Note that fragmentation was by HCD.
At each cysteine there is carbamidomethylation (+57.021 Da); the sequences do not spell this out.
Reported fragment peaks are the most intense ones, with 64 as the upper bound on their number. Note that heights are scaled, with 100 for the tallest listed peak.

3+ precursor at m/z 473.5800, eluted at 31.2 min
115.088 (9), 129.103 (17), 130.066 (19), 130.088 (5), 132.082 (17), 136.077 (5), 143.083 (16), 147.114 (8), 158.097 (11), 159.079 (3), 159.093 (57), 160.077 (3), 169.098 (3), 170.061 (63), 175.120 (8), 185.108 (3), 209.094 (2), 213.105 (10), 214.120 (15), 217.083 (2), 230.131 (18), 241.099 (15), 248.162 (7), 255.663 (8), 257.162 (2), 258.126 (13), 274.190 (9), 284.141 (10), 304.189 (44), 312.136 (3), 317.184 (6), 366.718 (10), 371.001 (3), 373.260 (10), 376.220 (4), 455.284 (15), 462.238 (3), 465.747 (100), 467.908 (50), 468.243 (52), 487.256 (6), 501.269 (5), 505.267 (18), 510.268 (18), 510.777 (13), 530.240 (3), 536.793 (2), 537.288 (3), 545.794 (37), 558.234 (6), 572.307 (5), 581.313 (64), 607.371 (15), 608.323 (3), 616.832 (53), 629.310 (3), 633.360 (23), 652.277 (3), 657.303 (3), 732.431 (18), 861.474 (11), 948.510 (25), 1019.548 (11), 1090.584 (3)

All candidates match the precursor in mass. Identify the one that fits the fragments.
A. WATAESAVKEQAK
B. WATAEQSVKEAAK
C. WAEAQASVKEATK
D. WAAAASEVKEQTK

Option D. Matches among the b and y ions: 4 for A, 6 for B, 6 for C and 16 for D.

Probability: 0.99
Peaks accounted for: 465.747 (y8-18^2) | 581.313 (y11^2) | 159.093 (imm(W)) | 616.832 (y12^2) | 468.243 (parent-17^3 13C) | 467.908 (parent-17^3) | 545.794 (y10^2) | 948.510 (y8) | 633.360 (y5) | 505.267 (y4) | 230.131 (a2) | 732.431 (y6) | 129.103 (y1-18) | 143.083 (internal AA) | 214.120 (internal AAA) | 258.126 (b2) | 861.474 (y7) | 1019.548 (y9) | 366.718 (y6^2) | 115.088 (internal AA-28) | 147.114 (y1) | 248.162 (y2) | 317.184 (y5^2) | 487.256 (y4-18) | 501.269 (y9-18^2) | 572.307 (y11-18^2) | 130.088 (y1-17) | 376.220 (y3) | 1090.584 (y10) | 608.323 (y12-17^2) | 159.079 (internal AS) | 537.288 (y10-17^2) | 217.083 (internal SE) | 536.793 (y10-18^2)